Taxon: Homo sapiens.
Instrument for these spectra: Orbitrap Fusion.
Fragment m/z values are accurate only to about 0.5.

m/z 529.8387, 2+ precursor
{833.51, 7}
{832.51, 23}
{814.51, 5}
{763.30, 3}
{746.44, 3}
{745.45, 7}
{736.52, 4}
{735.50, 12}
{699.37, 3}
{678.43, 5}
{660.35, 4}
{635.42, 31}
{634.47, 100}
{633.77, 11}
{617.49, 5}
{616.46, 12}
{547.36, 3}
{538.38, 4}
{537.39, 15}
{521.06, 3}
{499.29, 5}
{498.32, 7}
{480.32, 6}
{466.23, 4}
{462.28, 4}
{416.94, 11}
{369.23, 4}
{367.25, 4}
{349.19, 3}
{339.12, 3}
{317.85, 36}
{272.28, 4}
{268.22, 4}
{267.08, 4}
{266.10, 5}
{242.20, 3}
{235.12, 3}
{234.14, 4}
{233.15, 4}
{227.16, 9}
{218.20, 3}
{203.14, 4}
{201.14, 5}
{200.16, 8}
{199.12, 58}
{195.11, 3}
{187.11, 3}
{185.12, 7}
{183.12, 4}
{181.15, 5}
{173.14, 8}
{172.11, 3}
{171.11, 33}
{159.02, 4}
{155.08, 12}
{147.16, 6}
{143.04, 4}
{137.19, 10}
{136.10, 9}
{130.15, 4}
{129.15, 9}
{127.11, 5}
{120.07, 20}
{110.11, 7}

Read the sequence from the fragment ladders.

The precursor's neutral mass is 1057.663 Da, given m/z 529.8387 and charge 2+.

Reading the y ions from the C-terminus, with water plus a proton (19.018) as the start:
y? 155.08: +136.06 = an open gap
y? 268.22: +113.14 = L/I
y? 369.23: +101.01 = T
y? 537.39: +168.16 = a gap consistent with A + P
y? 634.47: +97.08 = P
y? 735.50: +101.03 = T
y? 832.51: +97.01 = P
Taking the last y ion from MH+ leaves 226.16 = a gap consistent with E + P, or L/I + L/I

Combined: {226.16}PTP{168.16}TL{136.06}. These steps give only the mass of each gap. L = Leu or Ile.

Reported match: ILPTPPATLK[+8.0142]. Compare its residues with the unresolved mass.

IL accounts for the 226.16 gap (calc. 226.168).
PA accounts for the 168.16 gap (calc. 168.090).
K[+8.0142] accounts for the 136.06 gap (calc. 136.109).
The peptide's calculated mass is 1057.663 Da.

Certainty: 0.99
Explained peaks: 137.19: y1-H2O | 155.08: y1 | 199.12: a2 | 227.16: b2 | 268.22: y2 | 317.85: y6 2+ | 369.23: y3 | 416.94: y8 2+ | 537.39: y5 | 538.38: y5 M+1 | 616.46: y6-H2O | 634.47: y6 | 635.42: y6 M+1 | 735.50: y7 | 736.52: y7 M+1 | 814.51: y8-H2O | 832.51: y8 | 833.51: y8 M+1